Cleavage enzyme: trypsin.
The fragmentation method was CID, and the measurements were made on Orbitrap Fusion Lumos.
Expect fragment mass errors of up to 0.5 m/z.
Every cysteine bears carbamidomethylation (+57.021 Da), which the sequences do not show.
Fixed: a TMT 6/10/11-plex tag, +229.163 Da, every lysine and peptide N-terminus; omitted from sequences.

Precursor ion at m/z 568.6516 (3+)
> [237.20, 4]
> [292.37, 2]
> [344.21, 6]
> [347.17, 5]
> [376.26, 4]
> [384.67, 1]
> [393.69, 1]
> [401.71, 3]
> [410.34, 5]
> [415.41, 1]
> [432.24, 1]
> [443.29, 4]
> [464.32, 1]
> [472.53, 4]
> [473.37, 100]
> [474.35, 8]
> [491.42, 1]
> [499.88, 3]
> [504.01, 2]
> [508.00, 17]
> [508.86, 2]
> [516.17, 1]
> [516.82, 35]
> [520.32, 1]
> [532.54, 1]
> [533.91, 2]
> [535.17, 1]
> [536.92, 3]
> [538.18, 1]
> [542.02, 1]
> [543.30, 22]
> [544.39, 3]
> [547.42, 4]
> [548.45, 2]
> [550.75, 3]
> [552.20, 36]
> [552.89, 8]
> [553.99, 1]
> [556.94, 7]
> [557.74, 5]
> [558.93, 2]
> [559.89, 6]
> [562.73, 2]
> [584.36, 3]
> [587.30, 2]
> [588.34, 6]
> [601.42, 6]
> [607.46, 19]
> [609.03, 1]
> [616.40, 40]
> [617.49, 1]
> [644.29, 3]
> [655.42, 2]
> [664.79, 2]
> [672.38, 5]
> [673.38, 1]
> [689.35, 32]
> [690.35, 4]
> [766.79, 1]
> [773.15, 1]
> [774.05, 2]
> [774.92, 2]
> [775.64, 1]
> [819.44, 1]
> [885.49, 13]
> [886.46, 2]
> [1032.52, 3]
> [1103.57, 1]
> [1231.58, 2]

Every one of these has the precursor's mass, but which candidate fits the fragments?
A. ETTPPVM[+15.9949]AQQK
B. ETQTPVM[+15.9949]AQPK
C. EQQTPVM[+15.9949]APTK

Option B: ETQTPVM[+15.9949]AQPK. Count the b and y ions that match: 3 for A, 15 for B and 3 for C.

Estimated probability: 99%
Peak annotations: y2 2+ at 237.20 | y1 at 376.26 | y5 2+ at 410.34 | y2 at 473.37 | y2 13C at 474.35 | b7-H2O 2+ or y7 2+ at 508.00 | b7 2+ at 516.82 | b8-H2O 2+ at 543.30 | b8 2+ at 552.20 | y3-NH3 at 584.36 | b3 at 588.34 | y3 at 601.42 | b9-H2O 2+ at 607.46 | b9 2+ at 616.40 | b4 at 689.35 | b4 13C at 690.35 | y5 at 819.44 | b6 at 885.49 | b6 13C at 886.46 | b7 at 1032.52 | b8 at 1103.57 | b9 at 1231.58